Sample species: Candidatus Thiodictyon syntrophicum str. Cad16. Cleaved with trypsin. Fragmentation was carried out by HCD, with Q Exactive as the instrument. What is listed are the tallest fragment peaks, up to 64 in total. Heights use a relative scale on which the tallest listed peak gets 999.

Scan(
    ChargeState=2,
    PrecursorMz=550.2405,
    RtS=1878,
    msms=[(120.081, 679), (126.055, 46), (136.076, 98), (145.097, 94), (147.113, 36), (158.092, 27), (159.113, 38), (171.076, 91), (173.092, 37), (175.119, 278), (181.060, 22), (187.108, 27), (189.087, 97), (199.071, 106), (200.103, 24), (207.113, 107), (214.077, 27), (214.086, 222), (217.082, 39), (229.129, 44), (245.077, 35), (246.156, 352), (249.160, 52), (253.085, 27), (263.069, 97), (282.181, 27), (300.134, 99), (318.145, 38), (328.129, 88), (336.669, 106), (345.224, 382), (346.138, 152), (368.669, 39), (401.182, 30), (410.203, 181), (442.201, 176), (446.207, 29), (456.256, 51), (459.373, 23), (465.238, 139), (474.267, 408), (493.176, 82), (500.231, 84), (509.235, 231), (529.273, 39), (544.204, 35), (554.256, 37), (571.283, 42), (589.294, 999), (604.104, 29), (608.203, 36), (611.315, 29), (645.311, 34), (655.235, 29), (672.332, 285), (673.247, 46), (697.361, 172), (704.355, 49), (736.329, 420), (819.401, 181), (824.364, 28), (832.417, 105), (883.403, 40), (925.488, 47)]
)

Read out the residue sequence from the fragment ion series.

The precursor appears at m/z 550.2405 with charge 2+; its neutral mass is 1098.466 Da.

y series, reading in from the C-terminus, initial value water plus a proton (19.018):
y1 175.119: +156.101 = R
y2 246.156: +71.037 = A
y3 345.224: +99.068 = V
y4 474.267: +129.043 = E
y5 589.294: +115.027 = D
y6 736.329: +147.035 = M(+15.99)
y7 883.403: +147.074 = F
Step from the final y ion to the whole peptide (MH+): 216.07 = possibly D + T, or E + S

Combined: [216.07 Da]FM(ox)DEVAR. These steps give only the mass of each gap.

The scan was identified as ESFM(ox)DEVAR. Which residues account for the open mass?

Gap 216.07 -> ES (216.075)
The whole peptide comes to 1098.465 Da, against 1098.466 measured.

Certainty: almost certain
Annotation: 589.29: y(5), 120.08: immonium F, 736.33: y(6), 474.27: y(4), 345.22: y(3), 246.16: y(2), 672.33: y(6)-CH4SO, 175.12: y(1), 819.40: y(7)-CH4SO, 410.20: y(7)-CH4SO(2+), 442.20: y(7)(2+), 346.14: b(3)-H2O, 199.07: b(2)-H2O, 336.67: y(6)-CH4SO(2+), 189.09: a(2), 263.07: int(M(ox)D), 493.18: b(4)-H2O, 456.26: y(4)-H2O, 229.13: y(2)-NH3, 571.28: y(5)-H2O, 883.40: y(7), 217.08: b(2), 368.67: y(6)(2+), 608.20: b(5)-H2O, 245.08: int(DE), 158.09: y(1)-NH3